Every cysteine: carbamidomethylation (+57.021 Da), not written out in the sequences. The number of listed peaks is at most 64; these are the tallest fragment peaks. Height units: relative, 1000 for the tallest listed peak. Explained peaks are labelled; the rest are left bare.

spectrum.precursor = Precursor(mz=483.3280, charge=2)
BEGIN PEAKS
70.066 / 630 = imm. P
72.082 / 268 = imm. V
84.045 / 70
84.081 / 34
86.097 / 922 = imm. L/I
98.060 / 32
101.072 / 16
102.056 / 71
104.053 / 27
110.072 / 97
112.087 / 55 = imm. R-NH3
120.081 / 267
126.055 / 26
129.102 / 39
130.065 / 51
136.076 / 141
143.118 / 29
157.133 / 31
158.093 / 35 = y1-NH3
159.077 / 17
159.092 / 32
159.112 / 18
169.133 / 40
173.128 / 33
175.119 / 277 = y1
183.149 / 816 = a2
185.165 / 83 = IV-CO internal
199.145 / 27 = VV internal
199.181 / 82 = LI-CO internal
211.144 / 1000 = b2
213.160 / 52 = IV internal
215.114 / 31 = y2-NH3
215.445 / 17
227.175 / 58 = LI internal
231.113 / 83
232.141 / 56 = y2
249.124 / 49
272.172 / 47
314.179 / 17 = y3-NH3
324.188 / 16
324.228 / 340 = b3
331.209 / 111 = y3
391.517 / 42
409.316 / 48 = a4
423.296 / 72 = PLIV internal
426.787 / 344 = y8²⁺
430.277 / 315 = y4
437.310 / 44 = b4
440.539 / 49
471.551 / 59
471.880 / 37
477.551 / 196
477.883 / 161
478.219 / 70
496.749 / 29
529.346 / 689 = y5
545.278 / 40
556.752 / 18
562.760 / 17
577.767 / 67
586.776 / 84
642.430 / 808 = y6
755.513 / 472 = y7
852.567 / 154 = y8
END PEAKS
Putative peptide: IPLIVVVGR
Reliability: secure
Elemental formula: C46H84N12O10 | Calculated monoisotopic mass: 964.6433 Da | Intensity explained: 78% | Cleavages seen: 8 of 8 | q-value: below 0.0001 | Taxon: Frankia alni | Precursor neutral mass: 964.641 Da

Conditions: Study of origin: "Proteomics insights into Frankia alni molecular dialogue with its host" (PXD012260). Species: Frankia alni ACN14a. Conditions of this sample: strain: ACN14a. Protease for the digest: trypsin. Tandem mass spectra were obtained on Q Exactive.